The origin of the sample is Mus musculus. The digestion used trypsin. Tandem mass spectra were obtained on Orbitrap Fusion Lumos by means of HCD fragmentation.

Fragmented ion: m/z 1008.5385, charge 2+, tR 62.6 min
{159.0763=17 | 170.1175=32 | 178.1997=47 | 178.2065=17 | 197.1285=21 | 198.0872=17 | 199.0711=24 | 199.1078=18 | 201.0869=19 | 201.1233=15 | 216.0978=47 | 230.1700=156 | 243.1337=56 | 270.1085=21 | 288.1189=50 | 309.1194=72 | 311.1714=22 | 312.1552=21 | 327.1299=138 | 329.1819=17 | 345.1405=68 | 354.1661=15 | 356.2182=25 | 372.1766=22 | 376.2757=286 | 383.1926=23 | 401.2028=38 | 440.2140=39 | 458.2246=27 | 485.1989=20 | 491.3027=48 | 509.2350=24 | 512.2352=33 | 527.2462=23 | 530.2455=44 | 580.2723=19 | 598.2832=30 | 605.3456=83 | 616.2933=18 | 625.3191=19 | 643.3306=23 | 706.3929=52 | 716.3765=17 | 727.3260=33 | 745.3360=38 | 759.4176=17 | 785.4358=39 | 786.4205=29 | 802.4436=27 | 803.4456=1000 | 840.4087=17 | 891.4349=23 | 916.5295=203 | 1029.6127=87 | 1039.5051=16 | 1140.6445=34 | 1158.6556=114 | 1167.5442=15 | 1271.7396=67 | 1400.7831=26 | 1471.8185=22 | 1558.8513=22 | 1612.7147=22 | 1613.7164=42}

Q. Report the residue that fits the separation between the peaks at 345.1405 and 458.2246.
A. Here the gap is 113.0841, a match for leucine or isoleucine (L/I) with its residue mass of 113.0841.

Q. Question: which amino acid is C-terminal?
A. K, that is, lysine.

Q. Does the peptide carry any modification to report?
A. The answer is yes: a TMT 6/10/11-plex tag on K16.

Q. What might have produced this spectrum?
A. ESQISAEIELLPTNDK[TMT6plex]
Confidence: 99%

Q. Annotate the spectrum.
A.
376.2757  y1 +K[TMT6plex]
491.3027  y2 +D
605.3456  y3 +N
706.3929  y4 +T
803.4456  y5 +P
916.5295  y6 +L
1029.6127  y7 +L
1158.6556  y8 +E
1271.7396  y9 +I
1400.7831  y10 +E
1471.8185  y11 +A
1558.8513  y12 +S
345.1405  b3 +ESQ
458.2246  b4 +I
616.2933  b6 +SA
745.3360  b7 +E
785.4358  y5-H2O
786.4205  y5-NH3
1140.6445  y8-H2O
199.0711  b2-H2O
327.1299  b3-H2O
440.2140  b4-H2O
527.2462  b5-H2O
598.2832  b6-H2O
727.3260  b7-H2O
840.4087  b8-H2O
159.0763  internal SA
198.0872  internal SQ-H2O
199.1078  internal PT
201.0869  internal AE
201.1233  internal IS
216.0978  internal SQ
243.1337  internal EI
270.1085  internal SAE-H2O
288.1189  internal SAE
311.1714  internal SQI-H2O
329.1819  internal SQI
354.1661  internal EIE-H2O
356.2182  internal IEL
372.1766  internal EIE
401.2028  internal ISAE
230.1700  tag ion